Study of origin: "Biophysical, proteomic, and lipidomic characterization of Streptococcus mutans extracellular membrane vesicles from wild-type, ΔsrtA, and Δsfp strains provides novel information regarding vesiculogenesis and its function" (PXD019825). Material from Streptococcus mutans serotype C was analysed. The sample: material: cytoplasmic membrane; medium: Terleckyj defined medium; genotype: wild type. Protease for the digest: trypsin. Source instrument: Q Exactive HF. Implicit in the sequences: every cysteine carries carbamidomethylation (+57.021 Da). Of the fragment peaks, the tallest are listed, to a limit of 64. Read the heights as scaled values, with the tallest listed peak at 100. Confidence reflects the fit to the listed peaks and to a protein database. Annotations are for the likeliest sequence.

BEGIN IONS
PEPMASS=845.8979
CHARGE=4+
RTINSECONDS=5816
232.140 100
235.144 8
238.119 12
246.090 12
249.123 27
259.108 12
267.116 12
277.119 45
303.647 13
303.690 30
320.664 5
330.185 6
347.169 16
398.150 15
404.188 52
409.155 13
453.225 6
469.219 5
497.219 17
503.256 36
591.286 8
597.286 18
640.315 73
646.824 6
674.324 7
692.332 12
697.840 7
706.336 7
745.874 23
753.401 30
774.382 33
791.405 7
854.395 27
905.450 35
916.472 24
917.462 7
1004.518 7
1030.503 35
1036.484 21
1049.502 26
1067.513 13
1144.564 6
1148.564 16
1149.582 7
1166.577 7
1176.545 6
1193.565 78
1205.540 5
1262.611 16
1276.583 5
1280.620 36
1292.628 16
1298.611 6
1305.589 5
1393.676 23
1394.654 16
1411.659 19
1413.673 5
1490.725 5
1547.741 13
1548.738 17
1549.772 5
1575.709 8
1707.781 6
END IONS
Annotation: y2 232.140, y3 347.169, y4 404.188, y5 503.256, y6 640.315, y6++ 320.664, y7 753.401, y8 916.472, y9 1030.503, y10 1193.565, y10++ 597.286, y11 1292.628, y11++ 646.824, y12 1393.676, y13 1490.725, y13++ 745.874, y14 1547.741, y14++ 774.382, y15 1707.781, y15++ 854.395, b2 277.119, b9 1067.513, b10 1166.577, b11 1280.620, b12 1411.659, b12++ 706.336, y10-NH3 1176.545, b2-H2O 259.108, b9-H2O 1049.502, b10-H2O 1148.564, b11-H2O 1262.611, b12-NH3 1394.654, b18-NH3++ 1036.484, b22-H2O++ 1305.589, a2 249.123, internal-NM 246.090, internal-NMY 409.155, internal-PIHEN 591.286, internal-PIHENT 692.332, y14 isotope 1548.738
Sequence: EFVPIHENTVNMYVCGPTVYNYIHVGN[Deamidated]GR (prob. 0.99)
Mods: deamidation on N27 | Elemental formula: C151H222N40O45S2 | Monoisotopic mass: 3379.5754 Da | Bonds covered: 19 of 28 | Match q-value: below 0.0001 | Source protein: Cysteine--tRNA ligase (cysS, Q8DWA9) | Position in protein: 14-42 | Residues whose order the peaks leave open: E1-F2, V3-T9, Y13-V14, G28-R29